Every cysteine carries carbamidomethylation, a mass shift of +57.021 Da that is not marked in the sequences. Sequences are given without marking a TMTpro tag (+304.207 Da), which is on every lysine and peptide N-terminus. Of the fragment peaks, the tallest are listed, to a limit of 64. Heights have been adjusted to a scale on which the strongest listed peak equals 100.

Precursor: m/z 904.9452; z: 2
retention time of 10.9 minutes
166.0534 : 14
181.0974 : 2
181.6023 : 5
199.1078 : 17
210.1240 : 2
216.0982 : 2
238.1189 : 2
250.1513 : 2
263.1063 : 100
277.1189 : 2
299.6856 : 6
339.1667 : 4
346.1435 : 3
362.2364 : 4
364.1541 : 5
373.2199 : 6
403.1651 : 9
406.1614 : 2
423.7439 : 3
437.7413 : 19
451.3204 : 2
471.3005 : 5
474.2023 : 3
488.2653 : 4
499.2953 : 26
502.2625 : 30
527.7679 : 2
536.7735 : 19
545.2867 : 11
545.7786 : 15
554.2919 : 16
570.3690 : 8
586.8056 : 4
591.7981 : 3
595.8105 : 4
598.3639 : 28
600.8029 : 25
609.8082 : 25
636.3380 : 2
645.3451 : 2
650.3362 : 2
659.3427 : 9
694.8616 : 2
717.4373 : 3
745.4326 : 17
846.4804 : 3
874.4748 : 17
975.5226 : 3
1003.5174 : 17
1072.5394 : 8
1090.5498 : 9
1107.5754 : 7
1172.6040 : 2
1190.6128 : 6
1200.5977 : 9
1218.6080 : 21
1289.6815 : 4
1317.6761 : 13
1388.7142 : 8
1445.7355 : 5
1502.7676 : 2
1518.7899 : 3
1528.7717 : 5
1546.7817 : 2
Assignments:
mz,ion
166.0534,y1 +M[+15.9949]
263.1063,y2 +P
364.1541,y3 +T
362.2364,b1 +G
499.2953,b2 +H
598.3639,b3 +V
745.4326,b4 +F
874.4748,b5 +E
1003.5174,b6 +E
1090.5498,b7 +S
545.7786,b7²⁺
1218.6080,b8 +Q
609.8082,b8²⁺
1317.6761,b9 +V
659.3427,b9²⁺
1388.7142,b10 +A
694.8616,b10²⁺
1445.7355,b11 +G
1546.7817,b12 +T
199.1078,y2-CH4SO
346.1435,y3-H2O
403.1651,y4-H2O
474.2023,y5-H2O
1072.5394,b7-H2O
536.7735,b7-H2O²⁺
1200.5977,b8-H2O
600.8029,b8-H2O²⁺
650.3362,b9-H2O²⁺
1528.7717,b12-H2O
471.3005,a2
570.3690,a3
717.4373,a4
846.4804,a5
975.5226,a6
1190.6128,a8
1289.6815,a9
1518.7899,a12
216.0982,int(SQ)
277.1189,int(FE)
406.1614,int(FEE)
Candidates, best first:
* GHVFEESQVAGTPM[+15.9949] [98%]
Modifications: oxidation on M14
Elemental formula: C72[13C]7H122N18[15N]2O26S
Intensity explained: 77%
Bonds covered: 13 of 13
Neutral mass: 1807.876 Da
Peptide ends: one end was not made by the enzyme
Residues the ladder does not order: none

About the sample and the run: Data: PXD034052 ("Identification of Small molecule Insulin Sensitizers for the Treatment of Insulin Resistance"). The sample analysed here came from Mus musculus. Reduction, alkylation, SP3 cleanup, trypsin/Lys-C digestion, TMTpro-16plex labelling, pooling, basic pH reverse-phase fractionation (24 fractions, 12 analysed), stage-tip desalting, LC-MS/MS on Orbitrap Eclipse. The sample: multiplex: pooled TMTpro-16plex channels of mixed experimental conditions. The protease here was trypsin. Instrument = Orbitrap Eclipse; fragmentation = HCD.